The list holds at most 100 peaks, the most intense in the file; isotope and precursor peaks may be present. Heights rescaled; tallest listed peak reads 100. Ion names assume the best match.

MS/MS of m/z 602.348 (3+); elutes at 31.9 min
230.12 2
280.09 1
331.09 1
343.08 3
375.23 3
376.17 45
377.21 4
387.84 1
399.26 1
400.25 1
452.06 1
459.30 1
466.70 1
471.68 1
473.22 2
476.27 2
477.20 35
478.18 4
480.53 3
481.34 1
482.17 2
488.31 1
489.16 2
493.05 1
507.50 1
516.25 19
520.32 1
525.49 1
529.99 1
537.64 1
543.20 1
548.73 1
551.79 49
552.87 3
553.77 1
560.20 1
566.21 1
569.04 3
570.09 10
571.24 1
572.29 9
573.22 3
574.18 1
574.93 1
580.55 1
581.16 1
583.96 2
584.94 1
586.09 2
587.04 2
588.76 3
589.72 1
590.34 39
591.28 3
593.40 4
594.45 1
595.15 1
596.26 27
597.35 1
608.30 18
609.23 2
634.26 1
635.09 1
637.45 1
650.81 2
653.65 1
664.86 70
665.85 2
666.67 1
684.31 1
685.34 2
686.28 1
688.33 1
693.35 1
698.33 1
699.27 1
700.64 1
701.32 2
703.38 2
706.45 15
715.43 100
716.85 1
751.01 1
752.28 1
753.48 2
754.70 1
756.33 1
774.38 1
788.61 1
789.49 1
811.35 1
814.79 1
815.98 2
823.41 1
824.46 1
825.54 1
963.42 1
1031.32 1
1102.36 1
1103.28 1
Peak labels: 376.17: y1 +K[TMT6plex] | 477.20: y2 +T | 590.34: y3 +L | 703.38: y4 +L | 480.53: b6²⁺ | 516.25: b7²⁺ +A | 551.79: b8²⁺ +A | 608.30: b9²⁺ +L | 664.86: b10²⁺ +L | 715.43: b11²⁺ +T | 572.29: y3-H2O | 706.45: b11-H2O²⁺ | 596.26: parent-H2O³⁺ | 377.21: y1 isotope | 478.18: y2 isotope | 591.28: y3 isotope
Proposed peptide: [TMT6plex]-HTAEEYAALLTK[TMT6plex]
Estimated probability: 90%
Also possible: [TMT6plex]-QVGFLSLQDDPK[TMT6plex] [5%]
More than one sequence is compatible with the scan.
PTMs: a TMT 6/10/11-plex tag on the N-terminus and a TMT 6/10/11-plex tag on K12
Chemical formula: C76[13C]8H135N17[15N]2O24
Theoretical neutral mass: 1804.0136 Da
Backbone bonds with an ion: 6 of 11
Neutral mass: 1804.022 Da
Residues the ladder does not order: H1-Y6

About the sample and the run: The sample comes from Homo sapiens. Recorded for this sample: material: cultured cells (cell lysate); medium: RPMI with 10% FBS. Digest: trypsin. For these measurements the instrument was Orbitrap Fusion Lumos and fragmentation was done by CID. Fragment m/z values are accurate only to about 0.5.